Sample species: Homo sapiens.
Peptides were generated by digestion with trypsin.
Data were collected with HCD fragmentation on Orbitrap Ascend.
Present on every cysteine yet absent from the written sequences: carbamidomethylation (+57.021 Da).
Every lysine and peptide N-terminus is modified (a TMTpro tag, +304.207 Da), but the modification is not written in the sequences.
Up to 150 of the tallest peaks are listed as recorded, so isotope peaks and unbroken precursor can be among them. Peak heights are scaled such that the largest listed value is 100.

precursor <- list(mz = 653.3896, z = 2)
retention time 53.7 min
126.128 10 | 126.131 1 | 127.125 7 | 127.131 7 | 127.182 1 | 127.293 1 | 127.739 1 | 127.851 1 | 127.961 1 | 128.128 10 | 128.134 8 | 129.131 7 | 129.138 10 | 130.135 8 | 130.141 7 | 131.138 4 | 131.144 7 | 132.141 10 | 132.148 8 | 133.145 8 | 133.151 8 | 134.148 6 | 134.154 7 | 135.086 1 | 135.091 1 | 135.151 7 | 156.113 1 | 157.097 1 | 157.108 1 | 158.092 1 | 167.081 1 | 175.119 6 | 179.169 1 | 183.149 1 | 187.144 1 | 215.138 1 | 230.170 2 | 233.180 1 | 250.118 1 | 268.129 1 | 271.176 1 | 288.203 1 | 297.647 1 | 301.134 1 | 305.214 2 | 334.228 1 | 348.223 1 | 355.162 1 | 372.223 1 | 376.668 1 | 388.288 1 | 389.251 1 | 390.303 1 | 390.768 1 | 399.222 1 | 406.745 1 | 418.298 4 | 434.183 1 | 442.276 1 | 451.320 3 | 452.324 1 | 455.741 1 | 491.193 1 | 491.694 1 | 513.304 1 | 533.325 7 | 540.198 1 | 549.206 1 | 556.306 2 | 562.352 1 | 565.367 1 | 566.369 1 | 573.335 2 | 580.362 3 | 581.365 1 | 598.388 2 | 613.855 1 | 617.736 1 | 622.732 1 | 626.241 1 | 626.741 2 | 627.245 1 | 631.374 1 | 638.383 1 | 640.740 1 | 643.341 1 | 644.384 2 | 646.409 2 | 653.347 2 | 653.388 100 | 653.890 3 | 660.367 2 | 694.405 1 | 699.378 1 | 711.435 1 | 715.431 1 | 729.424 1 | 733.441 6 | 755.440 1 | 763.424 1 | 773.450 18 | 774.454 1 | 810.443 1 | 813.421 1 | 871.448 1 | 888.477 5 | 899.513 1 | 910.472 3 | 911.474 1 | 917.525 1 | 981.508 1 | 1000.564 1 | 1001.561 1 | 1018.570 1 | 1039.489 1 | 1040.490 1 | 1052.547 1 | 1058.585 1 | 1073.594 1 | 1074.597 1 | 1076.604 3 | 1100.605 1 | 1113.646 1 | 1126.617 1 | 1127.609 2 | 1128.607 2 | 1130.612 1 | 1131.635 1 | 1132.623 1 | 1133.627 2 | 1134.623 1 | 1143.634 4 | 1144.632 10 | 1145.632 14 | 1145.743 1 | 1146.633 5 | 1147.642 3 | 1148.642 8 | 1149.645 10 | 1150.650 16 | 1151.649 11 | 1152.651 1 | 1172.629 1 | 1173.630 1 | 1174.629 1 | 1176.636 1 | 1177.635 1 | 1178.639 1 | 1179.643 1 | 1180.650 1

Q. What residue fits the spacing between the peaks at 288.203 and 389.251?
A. A difference of 101.048 is observed; it matches threonine (T), residue mass 101.048.

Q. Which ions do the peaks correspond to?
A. 126.128 -> reporter; 126.131 -> reporter; 127.125 -> reporter; 127.131 -> reporter; 128.128 -> reporter; 128.134 -> reporter; 129.131 -> reporter; 129.138 -> reporter; 130.135 -> reporter; 130.141 -> reporter; 131.138 -> reporter; 131.144 -> reporter; 132.141 -> reporter; 132.148 -> reporter; 133.145 -> reporter; 133.151 -> reporter; 134.148 -> reporter; 134.154 -> reporter; 135.151 -> reporter; 157.108 -> y(1)-18; 158.092 -> y(1)-17; 175.119 -> y(1); 271.176 -> y(2)-17; 288.203 -> y(2); 305.214 -> tag ion; 372.223 -> y(3)-17; 389.251 -> y(3); 390.303 -> a(1); 399.222 -> PSTL internal; 418.298 -> b(1); 533.325 -> b(2); 556.306 -> y(5)-17; 573.335 -> y(5); 643.341 -> y(6)-17; 644.384 -> p-18^2; 646.409 -> b(3); 653.388 -> p^2; 653.890 -> p^2+i; 660.367 -> y(6); 715.431 -> b(4)-18; 733.441 -> b(4); 755.440 -> y(7)-18; 773.450 -> y(7); 774.454 -> y(7)+i; 871.448 -> y(8)-17; 888.477 -> y(8); 899.513 -> b(6)-18; 917.525 -> b(6); 1000.564 -> b(7)-18; 1001.561 -> b(7)-18+i; 1018.570 -> b(7); 1113.646 -> b(8)-18

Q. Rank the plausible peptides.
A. IDISPSTLR
Certainty: almost certain

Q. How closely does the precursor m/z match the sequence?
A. Compared with the calculated m/z (653.3885), the error amounts to +1.7 ppm.

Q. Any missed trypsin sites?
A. No missed cleavages.

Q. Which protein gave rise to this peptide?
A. Bcl-2-associated transcription factor 1 (BCLAF1, Q9NYF8), residues 655 to 663.

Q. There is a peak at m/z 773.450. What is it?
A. m/z 773.450 corresponds to y(7), i.e. the last 7 residues (ISPSTLR), charge 1+.